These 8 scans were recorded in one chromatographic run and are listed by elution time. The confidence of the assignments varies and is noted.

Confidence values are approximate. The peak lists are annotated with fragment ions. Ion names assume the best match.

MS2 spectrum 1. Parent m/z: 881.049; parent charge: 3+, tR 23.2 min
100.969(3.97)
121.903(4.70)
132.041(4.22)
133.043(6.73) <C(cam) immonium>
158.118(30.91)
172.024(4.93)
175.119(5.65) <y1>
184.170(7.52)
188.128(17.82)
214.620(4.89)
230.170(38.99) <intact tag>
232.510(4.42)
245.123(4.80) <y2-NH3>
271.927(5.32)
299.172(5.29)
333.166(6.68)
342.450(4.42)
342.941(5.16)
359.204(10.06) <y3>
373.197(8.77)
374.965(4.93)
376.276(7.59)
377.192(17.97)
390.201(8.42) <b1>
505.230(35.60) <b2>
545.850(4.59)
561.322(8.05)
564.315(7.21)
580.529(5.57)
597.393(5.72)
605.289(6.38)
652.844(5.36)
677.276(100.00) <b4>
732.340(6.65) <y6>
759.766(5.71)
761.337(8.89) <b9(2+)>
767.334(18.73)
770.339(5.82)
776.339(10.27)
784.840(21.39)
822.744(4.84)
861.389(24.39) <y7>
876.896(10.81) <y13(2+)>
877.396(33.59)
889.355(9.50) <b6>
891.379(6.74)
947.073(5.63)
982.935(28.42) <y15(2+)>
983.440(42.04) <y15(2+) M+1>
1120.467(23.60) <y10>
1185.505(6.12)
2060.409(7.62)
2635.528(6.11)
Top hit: (tmt)-C(cam)DGDPDC(cam)K(tmt)DGSDEVNC(cam)PSR
Assignment confidence: 0.99
Theoretical neutral mass: 2640.1256 Da; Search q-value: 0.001; Observed mass: 2640.125 Da; Order taken from the database: G3-D4, P5-D6, C7-D9, G10-D12, V14-C16, P17-S18

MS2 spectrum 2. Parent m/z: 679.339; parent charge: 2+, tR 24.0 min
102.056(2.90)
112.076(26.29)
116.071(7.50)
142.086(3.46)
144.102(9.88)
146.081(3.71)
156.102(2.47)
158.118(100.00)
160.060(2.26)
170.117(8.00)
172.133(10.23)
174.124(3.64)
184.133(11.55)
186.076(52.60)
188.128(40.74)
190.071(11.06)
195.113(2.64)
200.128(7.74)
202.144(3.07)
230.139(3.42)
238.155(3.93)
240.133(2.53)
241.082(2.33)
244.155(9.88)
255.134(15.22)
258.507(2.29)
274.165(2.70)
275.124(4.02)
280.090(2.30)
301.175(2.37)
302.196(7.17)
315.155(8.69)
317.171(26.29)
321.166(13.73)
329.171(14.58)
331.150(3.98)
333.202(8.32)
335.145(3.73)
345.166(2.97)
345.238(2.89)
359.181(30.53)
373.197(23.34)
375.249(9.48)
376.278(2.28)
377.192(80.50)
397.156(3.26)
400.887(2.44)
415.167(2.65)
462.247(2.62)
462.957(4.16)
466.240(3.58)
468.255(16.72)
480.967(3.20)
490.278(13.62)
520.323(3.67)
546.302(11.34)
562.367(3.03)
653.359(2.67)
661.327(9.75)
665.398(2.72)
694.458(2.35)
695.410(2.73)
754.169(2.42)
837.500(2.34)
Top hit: no peptide assigned
Observed mass: 1356.663 Da

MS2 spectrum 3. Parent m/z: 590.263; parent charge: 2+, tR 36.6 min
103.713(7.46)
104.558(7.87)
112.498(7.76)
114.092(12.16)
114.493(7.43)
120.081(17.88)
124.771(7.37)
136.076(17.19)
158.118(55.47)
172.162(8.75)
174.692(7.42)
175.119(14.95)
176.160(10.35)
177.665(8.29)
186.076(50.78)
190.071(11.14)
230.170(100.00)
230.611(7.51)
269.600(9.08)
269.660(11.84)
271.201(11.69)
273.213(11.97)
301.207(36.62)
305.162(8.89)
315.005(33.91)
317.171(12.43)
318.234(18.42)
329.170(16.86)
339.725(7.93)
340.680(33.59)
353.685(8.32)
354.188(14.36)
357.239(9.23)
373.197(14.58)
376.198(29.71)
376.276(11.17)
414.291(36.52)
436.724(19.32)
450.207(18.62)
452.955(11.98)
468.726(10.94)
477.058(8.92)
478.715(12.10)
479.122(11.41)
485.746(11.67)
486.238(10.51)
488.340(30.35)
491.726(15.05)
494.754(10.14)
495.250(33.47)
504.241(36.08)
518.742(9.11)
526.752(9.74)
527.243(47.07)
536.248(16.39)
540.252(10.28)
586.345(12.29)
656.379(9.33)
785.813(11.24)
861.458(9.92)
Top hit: no confident match
Observed mass: 1178.511 Da

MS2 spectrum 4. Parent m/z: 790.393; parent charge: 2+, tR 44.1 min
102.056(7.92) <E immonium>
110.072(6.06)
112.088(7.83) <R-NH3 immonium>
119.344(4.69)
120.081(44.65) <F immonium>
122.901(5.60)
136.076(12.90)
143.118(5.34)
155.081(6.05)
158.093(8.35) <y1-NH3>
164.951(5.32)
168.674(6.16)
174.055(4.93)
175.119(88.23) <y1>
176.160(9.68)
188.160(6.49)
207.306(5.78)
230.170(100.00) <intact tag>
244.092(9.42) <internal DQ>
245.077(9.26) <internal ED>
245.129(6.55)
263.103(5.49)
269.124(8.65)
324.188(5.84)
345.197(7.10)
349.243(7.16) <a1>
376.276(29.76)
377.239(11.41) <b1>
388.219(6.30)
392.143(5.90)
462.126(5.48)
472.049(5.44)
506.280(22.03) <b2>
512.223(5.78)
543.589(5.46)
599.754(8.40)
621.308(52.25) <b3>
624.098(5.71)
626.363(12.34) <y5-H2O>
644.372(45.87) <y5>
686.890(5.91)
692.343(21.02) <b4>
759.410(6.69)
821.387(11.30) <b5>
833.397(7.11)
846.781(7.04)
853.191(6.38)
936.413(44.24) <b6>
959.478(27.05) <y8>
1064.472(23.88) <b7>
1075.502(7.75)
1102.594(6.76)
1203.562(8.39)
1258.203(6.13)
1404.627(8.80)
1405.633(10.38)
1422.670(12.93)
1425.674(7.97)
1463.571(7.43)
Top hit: (tmt)-FEDAEDQVLER
Assignment confidence: 0.99
Theoretical neutral mass: 1578.7729 Da; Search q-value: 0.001; Observed mass: 1578.771 Da; Order taken from the database: V8-E10

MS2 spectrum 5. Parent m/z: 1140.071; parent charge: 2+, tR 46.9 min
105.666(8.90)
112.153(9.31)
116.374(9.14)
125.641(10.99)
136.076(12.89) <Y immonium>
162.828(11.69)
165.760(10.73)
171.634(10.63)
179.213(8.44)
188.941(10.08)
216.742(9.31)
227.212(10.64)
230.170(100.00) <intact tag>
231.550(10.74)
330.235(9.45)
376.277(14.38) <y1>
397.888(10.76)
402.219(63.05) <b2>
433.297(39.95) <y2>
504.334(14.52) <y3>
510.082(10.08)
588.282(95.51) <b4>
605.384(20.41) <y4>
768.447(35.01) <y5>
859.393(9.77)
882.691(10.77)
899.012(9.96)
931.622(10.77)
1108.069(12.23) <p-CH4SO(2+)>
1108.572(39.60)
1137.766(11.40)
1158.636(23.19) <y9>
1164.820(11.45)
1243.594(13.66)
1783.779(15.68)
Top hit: (tmt)-GDADAM(ox)SLDGGYIYTAGK(tmt)
Assignment confidence: 0.90
Theoretical neutral mass: 2278.1193 Da; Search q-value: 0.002; Observed mass: 2278.127 Da; Order taken from the database: G1-D2, A3-D4, A5-D9, G10-I13

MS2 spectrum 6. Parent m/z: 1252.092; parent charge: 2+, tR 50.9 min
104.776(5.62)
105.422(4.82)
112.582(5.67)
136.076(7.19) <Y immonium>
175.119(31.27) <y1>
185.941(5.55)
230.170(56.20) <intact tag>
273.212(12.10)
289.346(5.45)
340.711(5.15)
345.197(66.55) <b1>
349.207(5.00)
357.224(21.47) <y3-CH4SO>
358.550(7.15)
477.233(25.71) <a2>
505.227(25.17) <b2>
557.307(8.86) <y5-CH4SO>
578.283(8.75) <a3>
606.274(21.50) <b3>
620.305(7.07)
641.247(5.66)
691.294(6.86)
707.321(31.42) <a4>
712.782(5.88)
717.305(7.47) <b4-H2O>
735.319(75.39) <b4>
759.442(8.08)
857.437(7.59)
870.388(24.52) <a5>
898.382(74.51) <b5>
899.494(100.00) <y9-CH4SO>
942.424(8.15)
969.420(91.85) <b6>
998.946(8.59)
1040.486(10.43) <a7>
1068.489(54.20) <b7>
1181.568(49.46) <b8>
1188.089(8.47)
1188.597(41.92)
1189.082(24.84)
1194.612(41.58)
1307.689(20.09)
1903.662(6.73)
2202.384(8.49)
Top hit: (tmt)-DC(cam)TEYAVLPM(ox)DGATLAEVM(ox)R
Assignment confidence: 0.90
Theoretical neutral mass: 2502.1643 Da; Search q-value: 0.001; Observed mass: 2502.169 Da; Order taken from the database: P9-M19

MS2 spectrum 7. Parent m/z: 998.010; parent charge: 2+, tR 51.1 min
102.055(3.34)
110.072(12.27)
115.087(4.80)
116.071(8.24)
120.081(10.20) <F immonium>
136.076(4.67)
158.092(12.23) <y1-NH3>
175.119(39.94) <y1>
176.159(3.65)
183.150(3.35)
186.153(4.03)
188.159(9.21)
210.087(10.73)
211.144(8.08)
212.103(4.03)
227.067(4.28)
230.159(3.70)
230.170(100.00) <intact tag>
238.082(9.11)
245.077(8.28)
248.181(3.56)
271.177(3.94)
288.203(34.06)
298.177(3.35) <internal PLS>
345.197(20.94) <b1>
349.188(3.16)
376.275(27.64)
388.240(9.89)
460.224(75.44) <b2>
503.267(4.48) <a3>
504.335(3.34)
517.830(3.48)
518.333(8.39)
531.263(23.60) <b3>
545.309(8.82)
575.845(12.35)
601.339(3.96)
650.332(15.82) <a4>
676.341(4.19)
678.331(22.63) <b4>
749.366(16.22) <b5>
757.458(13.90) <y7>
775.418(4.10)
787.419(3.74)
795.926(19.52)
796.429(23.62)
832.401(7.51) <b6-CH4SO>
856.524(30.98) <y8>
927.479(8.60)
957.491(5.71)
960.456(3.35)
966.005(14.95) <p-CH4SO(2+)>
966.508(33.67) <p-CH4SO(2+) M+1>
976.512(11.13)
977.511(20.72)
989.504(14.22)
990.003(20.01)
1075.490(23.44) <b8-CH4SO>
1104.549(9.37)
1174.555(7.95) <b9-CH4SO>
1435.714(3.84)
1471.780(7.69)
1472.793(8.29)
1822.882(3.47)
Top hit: (tmt)-DDAFAM(ox)QDVPLSSVVR
Assignment confidence: 0.99
Theoretical neutral mass: 1993.9982 Da; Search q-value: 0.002; Observed mass: 1994.005 Da; Order taken from the database: M6-D8, P10-V15

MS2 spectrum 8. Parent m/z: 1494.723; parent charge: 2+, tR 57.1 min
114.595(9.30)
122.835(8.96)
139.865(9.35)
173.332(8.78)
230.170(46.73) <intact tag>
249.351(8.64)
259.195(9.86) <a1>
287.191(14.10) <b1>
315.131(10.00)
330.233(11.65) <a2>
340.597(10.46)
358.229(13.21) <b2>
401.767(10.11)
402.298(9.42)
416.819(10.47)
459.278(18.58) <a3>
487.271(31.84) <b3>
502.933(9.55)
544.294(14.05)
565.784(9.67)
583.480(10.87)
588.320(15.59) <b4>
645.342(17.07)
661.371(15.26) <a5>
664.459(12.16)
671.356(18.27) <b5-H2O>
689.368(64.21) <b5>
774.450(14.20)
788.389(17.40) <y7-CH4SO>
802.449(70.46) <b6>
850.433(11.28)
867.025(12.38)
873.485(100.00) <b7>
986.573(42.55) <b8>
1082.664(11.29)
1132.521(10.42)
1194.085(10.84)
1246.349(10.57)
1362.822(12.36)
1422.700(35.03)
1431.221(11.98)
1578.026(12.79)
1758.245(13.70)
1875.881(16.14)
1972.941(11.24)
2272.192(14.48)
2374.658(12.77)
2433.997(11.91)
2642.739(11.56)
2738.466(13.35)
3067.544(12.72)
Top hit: (tmt)-GAETTLALPM(ox)ASDLELYDVTENSM(ox)R
Assignment confidence: 0.90
Theoretical neutral mass: 2987.4307 Da; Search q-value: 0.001; Observed mass: 2987.431 Da; Order taken from the database: P9-R25

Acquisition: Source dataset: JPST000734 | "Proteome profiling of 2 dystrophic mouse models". The sample was obtained from Mus musculus. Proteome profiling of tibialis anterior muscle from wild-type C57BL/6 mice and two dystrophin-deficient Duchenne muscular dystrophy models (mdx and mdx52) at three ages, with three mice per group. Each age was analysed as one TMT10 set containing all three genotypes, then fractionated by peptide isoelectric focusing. Experimental condition: strain: C57BL/6 background; material: tibialis anterior muscle; health: mixed: healthy and Duchenne muscular dystrophy models; multiplexed genotypes: wild type, mdx, mdx52 (3 mice each); fraction: IEF fraction 06. For digestion, trypsin was used. Acquisition: HCD on Q Exactive.